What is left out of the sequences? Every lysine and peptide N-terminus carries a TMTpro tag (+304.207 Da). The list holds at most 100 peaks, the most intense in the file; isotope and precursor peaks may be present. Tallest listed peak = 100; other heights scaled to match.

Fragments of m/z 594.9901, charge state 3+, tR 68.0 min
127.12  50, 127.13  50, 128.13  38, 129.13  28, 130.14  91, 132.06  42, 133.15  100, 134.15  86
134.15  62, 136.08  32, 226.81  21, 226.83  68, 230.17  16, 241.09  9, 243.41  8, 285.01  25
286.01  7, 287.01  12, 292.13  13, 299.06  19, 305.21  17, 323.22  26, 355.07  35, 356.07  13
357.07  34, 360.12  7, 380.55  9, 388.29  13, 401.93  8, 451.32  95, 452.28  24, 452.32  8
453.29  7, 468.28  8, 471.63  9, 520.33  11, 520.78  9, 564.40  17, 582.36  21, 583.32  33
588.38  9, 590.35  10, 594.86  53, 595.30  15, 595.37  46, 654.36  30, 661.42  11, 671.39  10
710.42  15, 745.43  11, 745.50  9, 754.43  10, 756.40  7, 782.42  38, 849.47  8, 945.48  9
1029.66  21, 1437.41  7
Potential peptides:
* FMAQYQQMK (0.99)
Mods: only the fixed ones | Theoretical neutral mass: 1781.9454 Da | Bond coverage: 8 of 8
Identified fragments: 127.12 -> reporter | 127.13 -> reporter | 128.13 -> reporter | 129.13 -> reporter | 130.14 -> reporter | 133.15 -> reporter | 134.15 -> reporter | 134.15 -> reporter | 136.08 -> immonium Y | 305.21 -> whole tag | 451.32 -> y1+ | 452.28 -> b1+ | 452.32 -> y1+ M+1 | 582.36 -> y2+ | 583.32 -> b2+ | 654.36 -> b3+ | 710.42 -> y3+ | 782.42 -> b4+ | 945.48 -> b5+

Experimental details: Enzymatic digestion was performed using trypsin. Acquisition instrument: Orbitrap Fusion Lumos.